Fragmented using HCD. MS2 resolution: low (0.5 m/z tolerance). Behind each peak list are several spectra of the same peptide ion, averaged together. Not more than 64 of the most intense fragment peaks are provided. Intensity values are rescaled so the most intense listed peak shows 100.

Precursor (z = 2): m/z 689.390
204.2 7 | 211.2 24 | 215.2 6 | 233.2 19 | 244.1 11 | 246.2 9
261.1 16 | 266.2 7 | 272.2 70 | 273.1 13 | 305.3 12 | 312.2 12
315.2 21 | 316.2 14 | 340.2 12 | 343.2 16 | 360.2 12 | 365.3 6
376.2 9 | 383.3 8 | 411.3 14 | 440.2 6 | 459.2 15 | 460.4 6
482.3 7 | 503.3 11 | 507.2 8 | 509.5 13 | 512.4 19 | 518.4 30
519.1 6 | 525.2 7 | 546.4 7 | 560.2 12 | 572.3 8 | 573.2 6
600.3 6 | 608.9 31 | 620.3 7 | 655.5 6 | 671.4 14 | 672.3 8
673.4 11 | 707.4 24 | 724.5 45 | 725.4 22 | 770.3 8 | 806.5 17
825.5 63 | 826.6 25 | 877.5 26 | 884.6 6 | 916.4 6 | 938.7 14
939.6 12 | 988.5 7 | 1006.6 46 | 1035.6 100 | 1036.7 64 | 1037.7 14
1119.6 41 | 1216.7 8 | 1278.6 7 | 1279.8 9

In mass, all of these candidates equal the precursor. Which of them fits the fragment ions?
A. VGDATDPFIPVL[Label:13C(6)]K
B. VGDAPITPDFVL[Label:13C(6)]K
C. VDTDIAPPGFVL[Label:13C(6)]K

VGDAPITPDFVL[Label:13C(6)]K, candidate B.

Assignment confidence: very high
Annotation: 244.1 a3, 266.2 y2, 272.2 b3, 315.2 a4, 343.2 b4, 365.3 y3, 440.2 b5, 509.5 y9-H2O 2+, 512.4 y4, 518.4 y9 2+, 707.4 y6-NH3, 724.5 y6, 725.4 y6 isotope, 825.5 y7, 826.6 y7 isotope, 938.7 y8, 1035.6 y9, 1036.7 y9 isotope, 1278.6 y12